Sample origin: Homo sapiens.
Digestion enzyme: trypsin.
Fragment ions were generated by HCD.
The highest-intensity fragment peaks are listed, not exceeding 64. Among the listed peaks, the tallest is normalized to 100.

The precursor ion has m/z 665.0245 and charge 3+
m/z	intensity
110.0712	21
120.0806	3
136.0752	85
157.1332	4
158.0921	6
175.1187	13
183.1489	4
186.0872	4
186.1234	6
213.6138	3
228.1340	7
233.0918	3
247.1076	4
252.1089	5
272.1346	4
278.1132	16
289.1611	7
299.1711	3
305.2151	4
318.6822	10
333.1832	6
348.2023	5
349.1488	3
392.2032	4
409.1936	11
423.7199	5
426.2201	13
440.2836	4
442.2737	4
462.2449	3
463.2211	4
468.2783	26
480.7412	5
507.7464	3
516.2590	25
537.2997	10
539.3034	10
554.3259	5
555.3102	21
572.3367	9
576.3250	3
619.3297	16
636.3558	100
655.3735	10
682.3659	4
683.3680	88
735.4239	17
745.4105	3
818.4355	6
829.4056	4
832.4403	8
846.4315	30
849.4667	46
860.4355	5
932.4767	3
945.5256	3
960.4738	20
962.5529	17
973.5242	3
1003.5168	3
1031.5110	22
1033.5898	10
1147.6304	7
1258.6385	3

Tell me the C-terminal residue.
Arginine (R)

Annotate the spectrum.
y1 +R = 175.1187, y2 +N = 289.1611, y3 +H = 426.2201, y3(2+) = 213.6138, y4 +L = 539.3034, y5 +P = 636.3558, y5(2+) = 318.6822, y6 +V = 735.4239, y7 +N = 849.4667, y8 +L = 962.5529, y9 +A = 1033.5898, y10 +N = 1147.6304, b1 +(tmtpro)-Y = 468.2783, b2 +S = 555.3102, b3 +Q = 683.3680, b4 +Y = 846.4315, b5 +N = 960.4738, b6 +A = 1031.5110, b8 +LN = 1258.6385, y1-NH3 = 158.0921, y2-NH3 = 272.1346, y3-NH3 = 409.1936, y5-NH3 = 619.3297, y7-NH3 = 832.4403, y8-NH3 = 945.5256, b2-H2O = 537.2997, b4-NH3 = 829.4056, a1 = 440.2836, a3 = 655.3735, a4 = 818.4355, a5 = 932.4767, a6 = 1003.5168, int NA = 186.0872, int LN = 228.1340, int HN = 252.1089, int YN = 278.1132, int NAL = 299.1711, int PLH = 348.2023, int YNA = 349.1488, int PLHN = 462.2449, immonium H = 110.0712, immonium Y = 136.0752, tag ion = 305.2151

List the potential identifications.
(tmtpro)-YSQYNALNVPLHNR
Match probability: 0.99
Other possibilities: none

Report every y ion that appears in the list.
y1, y2, y3, y4, y5, y6, y7, y8, y9 and y10.

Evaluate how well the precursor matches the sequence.
The error is +0.7 ppm relative to the theoretical m/z of 665.0240.